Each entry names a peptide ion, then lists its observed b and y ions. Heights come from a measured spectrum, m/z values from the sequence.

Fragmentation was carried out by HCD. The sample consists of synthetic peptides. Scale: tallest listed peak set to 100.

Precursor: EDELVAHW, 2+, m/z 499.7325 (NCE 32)
(342.1561, 100) [y2]
(413.1932, 84) [y3]
(512.2616, 79) [y4]
(625.3456, 36) [y5]
(245.0768, 27) [b2]
(205.0972, 16) [y1]
(754.3882, 16) [y6]
(374.1194, 15) [b3]
(869.4152, 8) [y7]
(256.6344, 4) [y4^2+]

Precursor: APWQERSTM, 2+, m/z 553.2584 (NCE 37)
(937.4196, 100) [y7]
(751.3403, 73) [y6]
(623.2817, 29) [y5]
(169.0972, 15) [b2]
(517.7398, 13) [y8^2+]
(150.0583, 10) [y1]
(494.2391, 10) [y4]
(1034.4724, 8) [y8]
(251.1060, 3) [y2]
(355.1765, 2) [b3]
(469.2134, 2) [y7^2+]

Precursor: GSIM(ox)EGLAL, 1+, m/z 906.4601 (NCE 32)
(405.1802, 100) [b4]
(591.2443, 80) [b6]
(258.1448, 57) [b3]
(704.3284, 55) [b7]
(775.3655, 46) [b8]
(203.1390, 32) [y2]

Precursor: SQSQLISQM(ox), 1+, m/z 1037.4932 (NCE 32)
(544.2725, 100) [b5]
(216.0979, 96) [b2]
(381.1439, 43) [y3]
(431.1885, 41) [b4]
(294.1118, 36) [y2]
(494.2279, 35) [y4]
(166.0532, 21) [y1]
(657.3566, 21) [b6]